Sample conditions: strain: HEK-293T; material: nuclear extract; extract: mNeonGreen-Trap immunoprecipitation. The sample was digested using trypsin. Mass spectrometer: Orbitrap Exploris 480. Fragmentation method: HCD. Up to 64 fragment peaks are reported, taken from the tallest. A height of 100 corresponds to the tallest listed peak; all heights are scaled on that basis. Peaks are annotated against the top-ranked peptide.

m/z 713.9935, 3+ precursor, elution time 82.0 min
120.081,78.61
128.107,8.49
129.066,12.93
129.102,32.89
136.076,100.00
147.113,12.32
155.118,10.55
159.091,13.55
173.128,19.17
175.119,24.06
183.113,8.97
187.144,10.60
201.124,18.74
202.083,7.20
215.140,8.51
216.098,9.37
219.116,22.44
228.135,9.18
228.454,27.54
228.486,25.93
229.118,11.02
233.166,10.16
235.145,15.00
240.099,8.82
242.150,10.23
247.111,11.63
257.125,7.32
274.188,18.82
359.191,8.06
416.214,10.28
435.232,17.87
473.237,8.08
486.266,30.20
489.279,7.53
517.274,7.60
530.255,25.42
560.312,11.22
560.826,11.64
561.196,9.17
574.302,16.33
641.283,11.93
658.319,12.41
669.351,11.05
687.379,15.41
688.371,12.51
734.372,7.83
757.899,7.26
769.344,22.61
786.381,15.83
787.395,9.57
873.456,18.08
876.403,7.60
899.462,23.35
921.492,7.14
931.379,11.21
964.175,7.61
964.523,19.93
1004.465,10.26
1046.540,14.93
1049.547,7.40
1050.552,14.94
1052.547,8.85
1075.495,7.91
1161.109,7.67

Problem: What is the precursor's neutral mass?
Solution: Take the m/z, subtract 1.00728, multiply what remains by 3, and you get 2138.959 Da.

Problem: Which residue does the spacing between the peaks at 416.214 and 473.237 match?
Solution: For a gap of 57.023, the match is glycine (G), with residue mass 57.021.

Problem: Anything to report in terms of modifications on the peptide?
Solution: Negative.

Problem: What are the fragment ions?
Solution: 120.08 (F immonium); 129.10 (y1-H2O); 136.08 (Y immonium); 147.11 (y1); 201.12 (a2); 229.12 (b2); 359.19 (y3); 416.21 (y4); 473.24 (y5); 517.27 (internal FIQQ); 530.26 (y6); 561.20 (b5); 641.28 (y7-NH3); 658.32 (y7); 769.34 (y8-NH3); 786.38 (y8); 899.46 (y9); 931.38 (b8); 1046.54 (y10)

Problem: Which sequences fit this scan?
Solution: IDCDNLEQYFIQQGGGPDK
Assignment confidence: 99%

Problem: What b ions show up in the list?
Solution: b2, b5 and b8.